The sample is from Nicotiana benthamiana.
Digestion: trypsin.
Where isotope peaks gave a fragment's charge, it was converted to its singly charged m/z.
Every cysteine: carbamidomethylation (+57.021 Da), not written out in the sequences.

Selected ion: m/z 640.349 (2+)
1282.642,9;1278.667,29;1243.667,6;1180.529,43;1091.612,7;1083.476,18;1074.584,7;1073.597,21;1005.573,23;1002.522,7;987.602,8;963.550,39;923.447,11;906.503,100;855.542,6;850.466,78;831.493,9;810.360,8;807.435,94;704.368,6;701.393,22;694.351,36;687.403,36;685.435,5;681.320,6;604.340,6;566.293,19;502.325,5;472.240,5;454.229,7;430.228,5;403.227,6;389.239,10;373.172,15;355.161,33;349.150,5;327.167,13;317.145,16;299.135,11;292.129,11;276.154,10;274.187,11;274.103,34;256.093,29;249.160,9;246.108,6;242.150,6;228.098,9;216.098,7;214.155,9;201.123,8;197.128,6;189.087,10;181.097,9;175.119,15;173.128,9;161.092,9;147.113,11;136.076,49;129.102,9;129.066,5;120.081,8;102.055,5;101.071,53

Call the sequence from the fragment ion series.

The neutral mass of the precursor (m/z 640.349, 2+) is 1278.683 Da.

y ladder from the C-terminus, baseline water + proton = 19.018:
y1 147.113: +128.095 = K
y2 276.154: +129.041 = E
y3 389.239: +113.085 = L/I
y4 502.325: +113.086 = L/I
y6 687.403: +185.078 = a gap that may be A + N, or G + Q (this step gives no order)
y7 850.466: +163.063 = Y
y8 963.550: +113.084 = L/I
y9 1091.612: +128.062 = Q
Intact peptide (MH+) less the final y ion: 188.08 = a gap that may be G + M, or S + T (this step gives no order)

From the N-terminus, the b series, with one proton (1.007) as its origin:
b2 189.087: +188.080 = a gap that may be G + M, or S + T (this step gives no order)
b3 317.145: +128.058 = Q
b4 430.228: +113.083 = L/I

Combined: <188.080>QLY<185.078>LLEK. These steps give only the mass of each gap. Read L as L or I.

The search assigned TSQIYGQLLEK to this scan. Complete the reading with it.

TS accounts for the 188.080 gap (calc. 188.080).
GQ accounts for the 185.078 gap (calc. 185.080).
The whole peptide comes to 1278.682 Da, against 1278.683 measured.

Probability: 99%
Assignments:
immonium Q: 101.071
immonium E: 102.055
y1-H2O: 129.102
immonium Y: 136.076
y1: 147.113
a2: 161.092
b2: 189.087
y2: 276.154
b3-H2O: 299.135
b3: 317.145
internal-YGQ: 349.150
y3: 389.239
b4: 430.228
y4: 502.325
y6: 687.403
y7: 850.466
y8: 963.550
y9-H2O: 1073.597
y9-NH3: 1074.584
y9: 1091.612